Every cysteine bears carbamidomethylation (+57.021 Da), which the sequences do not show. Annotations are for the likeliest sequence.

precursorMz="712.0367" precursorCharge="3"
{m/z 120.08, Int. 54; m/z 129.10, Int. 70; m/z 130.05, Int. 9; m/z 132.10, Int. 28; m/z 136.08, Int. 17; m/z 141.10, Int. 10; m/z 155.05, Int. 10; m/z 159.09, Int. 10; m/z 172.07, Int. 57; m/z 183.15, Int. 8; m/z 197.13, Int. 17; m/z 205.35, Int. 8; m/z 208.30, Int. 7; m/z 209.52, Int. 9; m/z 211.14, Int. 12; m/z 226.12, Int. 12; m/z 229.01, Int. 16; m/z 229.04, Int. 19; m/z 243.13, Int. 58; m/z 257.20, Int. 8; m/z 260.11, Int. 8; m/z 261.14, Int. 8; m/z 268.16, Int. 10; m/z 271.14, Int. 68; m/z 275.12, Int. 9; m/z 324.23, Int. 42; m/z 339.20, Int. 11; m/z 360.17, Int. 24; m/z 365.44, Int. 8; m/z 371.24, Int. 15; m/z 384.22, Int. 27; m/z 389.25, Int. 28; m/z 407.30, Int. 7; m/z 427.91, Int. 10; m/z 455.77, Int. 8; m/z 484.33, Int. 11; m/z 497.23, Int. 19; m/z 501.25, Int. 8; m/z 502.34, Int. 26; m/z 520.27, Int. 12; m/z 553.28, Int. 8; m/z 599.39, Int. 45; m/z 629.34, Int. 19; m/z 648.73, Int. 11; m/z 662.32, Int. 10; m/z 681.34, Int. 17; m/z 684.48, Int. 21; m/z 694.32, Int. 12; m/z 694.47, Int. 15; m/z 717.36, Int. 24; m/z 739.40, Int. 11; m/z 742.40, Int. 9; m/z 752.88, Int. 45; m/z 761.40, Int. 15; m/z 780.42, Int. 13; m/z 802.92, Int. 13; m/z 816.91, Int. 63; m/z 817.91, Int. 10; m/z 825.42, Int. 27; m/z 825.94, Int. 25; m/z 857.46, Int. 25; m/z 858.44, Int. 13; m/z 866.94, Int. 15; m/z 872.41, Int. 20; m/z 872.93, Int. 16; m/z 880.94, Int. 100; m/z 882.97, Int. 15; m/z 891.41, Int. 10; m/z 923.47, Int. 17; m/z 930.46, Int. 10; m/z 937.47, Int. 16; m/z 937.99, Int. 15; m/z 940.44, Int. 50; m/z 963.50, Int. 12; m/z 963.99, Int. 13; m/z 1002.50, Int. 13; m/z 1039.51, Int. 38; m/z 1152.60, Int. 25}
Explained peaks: 132.10 -> y1; 261.14 -> y2; 629.34 -> b6; 857.46 -> b8; 717.36 -> b12++; 752.88 -> b13++; 816.91 -> b14++; 880.94 -> b15++; 937.47 -> b16++; 243.13 -> y2-H2O; 141.10 -> b3-H2O++; 1002.50 -> b9-H2O; 136.08 -> Imm-Y
Rank 1: KLGCGLLDYREQAQQIEL
Match confidence: 0.90
Modified residues: only the fixed ones | Molecular formula: C92H152N26O30S | Theoretical neutral mass: 2133.0888 Da | Matched intensity: 26% | Source protein: Presequence protease, mitochondrial (PITRM1, Q5JRX3) | Protein positions: 624-641 | Organism: Homo sapiens | Order not shown by the fragments: K1-L6, L7-D8, Y9-Q12

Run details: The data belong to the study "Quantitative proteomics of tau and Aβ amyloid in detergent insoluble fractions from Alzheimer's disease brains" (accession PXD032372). The sample was obtained from Homo sapiens. Sample conditions: material: frontal cortex; clinical group: Alzheimer's disease. Proteolysis: Lys-N. Instrument used: Orbitrap Eclipse. Fragmentation used: HCD.